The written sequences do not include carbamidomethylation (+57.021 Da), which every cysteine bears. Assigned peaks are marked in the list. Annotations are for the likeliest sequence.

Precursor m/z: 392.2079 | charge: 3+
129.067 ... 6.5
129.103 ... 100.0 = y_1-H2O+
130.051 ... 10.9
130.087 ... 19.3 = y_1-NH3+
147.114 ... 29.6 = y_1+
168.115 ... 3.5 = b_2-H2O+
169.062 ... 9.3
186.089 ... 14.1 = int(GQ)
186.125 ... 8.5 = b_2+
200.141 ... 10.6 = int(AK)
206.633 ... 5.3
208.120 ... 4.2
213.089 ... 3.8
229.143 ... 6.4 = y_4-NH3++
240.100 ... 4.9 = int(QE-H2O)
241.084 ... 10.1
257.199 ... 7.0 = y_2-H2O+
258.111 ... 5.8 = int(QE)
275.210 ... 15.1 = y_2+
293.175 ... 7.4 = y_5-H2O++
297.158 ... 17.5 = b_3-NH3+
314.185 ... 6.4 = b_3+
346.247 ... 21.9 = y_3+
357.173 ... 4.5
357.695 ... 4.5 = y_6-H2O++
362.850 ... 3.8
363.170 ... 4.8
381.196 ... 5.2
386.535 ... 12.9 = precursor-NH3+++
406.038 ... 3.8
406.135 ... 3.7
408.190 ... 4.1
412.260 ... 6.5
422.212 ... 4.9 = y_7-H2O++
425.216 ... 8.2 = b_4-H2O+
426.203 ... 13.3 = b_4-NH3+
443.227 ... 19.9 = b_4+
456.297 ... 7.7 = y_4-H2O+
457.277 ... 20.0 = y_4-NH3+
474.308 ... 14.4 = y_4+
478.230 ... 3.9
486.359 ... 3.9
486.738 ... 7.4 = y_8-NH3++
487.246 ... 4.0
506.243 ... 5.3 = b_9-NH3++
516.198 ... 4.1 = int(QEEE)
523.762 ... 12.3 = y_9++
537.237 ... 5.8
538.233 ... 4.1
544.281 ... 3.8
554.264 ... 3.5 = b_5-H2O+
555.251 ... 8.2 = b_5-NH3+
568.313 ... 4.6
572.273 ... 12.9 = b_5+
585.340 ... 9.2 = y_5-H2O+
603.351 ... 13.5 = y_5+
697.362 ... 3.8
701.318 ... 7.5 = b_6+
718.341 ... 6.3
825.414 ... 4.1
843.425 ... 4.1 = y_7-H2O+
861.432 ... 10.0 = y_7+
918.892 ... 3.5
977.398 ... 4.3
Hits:
1. KGQEEEQAKK (high, 99%)
Modifications: none
Molecular formula: C48H83N15O19
Calculated mass: 1173.5990 Da
Mass error: +2.5 ppm
From protein: Large ribosomal subunit protein eL24 (LOC113500785, A0A7E5WBC6)
Position in protein: 61-70
Taxon: Trichoplusia ni
Neutral mass: 1173.602 Da

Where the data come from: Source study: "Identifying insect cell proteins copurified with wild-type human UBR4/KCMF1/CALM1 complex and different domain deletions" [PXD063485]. The material is from Trichoplusia ni. Experimental condition: strain: High Five cells; material: purified recombinant human UBR4/KCMF1/CALM1 complex with copurified insect proteins; extract: HisTrap affinity and size-exclusion purification. The peptides come from proteins digested with trypsin. The measurements used Orbitrap Exploris 480 as the mass spectrometer and HCD for fragmentation.